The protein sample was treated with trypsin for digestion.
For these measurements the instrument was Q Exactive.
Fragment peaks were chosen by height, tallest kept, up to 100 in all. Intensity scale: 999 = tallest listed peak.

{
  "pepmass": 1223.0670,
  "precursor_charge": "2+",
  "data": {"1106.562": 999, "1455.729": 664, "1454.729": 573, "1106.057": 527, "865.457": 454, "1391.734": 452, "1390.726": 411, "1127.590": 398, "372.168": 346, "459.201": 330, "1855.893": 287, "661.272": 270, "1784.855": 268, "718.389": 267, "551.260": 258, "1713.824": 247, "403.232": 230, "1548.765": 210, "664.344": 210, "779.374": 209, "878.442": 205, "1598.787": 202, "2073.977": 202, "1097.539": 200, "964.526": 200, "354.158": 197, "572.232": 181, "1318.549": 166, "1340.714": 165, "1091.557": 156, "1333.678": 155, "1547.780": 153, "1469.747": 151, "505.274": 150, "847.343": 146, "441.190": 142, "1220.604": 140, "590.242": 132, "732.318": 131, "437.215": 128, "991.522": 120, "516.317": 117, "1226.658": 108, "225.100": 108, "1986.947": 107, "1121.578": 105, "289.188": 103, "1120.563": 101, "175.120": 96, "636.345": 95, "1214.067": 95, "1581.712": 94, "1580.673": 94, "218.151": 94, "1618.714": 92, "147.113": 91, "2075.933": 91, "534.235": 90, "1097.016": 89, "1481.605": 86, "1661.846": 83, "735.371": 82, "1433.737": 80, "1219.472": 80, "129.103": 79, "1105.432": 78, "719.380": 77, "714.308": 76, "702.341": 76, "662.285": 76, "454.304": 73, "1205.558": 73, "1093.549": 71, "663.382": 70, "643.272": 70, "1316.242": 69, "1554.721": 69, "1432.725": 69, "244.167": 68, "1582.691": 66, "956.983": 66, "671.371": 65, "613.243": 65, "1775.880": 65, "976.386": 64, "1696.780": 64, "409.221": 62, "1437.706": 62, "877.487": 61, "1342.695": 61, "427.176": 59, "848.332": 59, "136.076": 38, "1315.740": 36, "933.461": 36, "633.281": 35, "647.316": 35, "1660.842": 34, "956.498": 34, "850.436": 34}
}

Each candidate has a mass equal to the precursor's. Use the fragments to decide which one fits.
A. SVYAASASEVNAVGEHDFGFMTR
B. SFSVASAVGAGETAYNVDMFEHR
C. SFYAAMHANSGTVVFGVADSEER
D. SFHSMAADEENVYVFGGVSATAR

D = SFHSMAADEENVYVFGGVSATAR.

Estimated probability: 99%
Interpreted peaks: 175.120 (y1+), 505.274 (y5+), 718.389 (y8+), 865.457 (y9+), 964.526 (y10+), 1127.590 (y11+), 1226.658 (y12+), 1340.714 (y13+), 1469.747 (y14+), 735.371 (y14++), 1598.787 (y15+), 1713.824 (y16+), 1784.855 (y17+), 1855.893 (y18+), 1986.947 (y19+), 2073.977 (y20+), 372.168 (b3+), 459.201 (b4+), 590.242 (b5+), 732.318 (b7+), 847.343 (b8+), 976.386 (b9+), 1105.432 (b10+), 1219.472 (b11+), 1318.549 (b12+), 1481.605 (b13+), 1580.673 (b14+), 1696.780 (y16-NH3+), 1097.016 (y21-H2O++), 354.158 (b3-H2O+), 441.190 (b4-H2O+), 572.232 (b5-H2O+), 643.272 (b6-H2O+), 714.308 (b7-H2O+), 1214.067 (parent-H2O++), 225.100 (HS internal), 427.176 (HSMA internal), 136.076 (immonium Y)